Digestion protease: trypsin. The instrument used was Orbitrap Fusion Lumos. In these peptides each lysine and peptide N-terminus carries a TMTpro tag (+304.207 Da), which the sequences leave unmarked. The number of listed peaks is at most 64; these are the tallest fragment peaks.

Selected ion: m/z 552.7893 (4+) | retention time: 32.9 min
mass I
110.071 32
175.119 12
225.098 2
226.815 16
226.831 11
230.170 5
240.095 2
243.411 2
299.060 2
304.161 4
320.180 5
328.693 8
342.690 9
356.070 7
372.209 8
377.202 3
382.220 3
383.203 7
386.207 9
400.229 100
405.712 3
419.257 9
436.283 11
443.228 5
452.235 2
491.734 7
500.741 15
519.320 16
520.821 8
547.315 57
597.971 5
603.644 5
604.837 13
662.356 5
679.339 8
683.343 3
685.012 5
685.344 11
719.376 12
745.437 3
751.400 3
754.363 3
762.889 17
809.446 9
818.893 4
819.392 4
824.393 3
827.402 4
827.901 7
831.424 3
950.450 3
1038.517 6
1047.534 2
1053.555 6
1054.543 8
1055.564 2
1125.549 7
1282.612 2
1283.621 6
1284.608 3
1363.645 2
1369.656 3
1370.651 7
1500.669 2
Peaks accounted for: 175.119 -> y1, 400.229 -> y3, 604.837 -> y7^2+, 662.356 -> y8^2+, 719.376 -> y10^2+, 762.889 -> y11^2+, 831.424 -> y12^2+, 419.257 -> b2, 547.315 -> b3, 342.690 -> b4^2+, 386.207 -> b5^2+, 443.228 -> b7^2+, 500.741 -> b8^2+, 603.644 -> b12^3+, 382.220 -> y3-H2O, 383.203 -> y3-NH3, 377.202 -> b5-H2O^2+, 405.712 -> b6-H2O^2+, 491.734 -> b8-H2O^2+, 519.320 -> a3, 225.098 -> internal HS, 809.446 -> internal N[Deamidated]FKN, 110.071 -> imm H
Top hit: GGQHSGGN[Deamidated]FKNDPQR
Confidence: 0.99
Also possible: nothing close
Elemental formula: C81[13C]14H148N26[15N]4O30
Precursor mass error: -2.2 ppm
Matched intensity: 62%
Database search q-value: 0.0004
Order not fixed by the main ion series: G1-G2, F9-D12, P13-Q14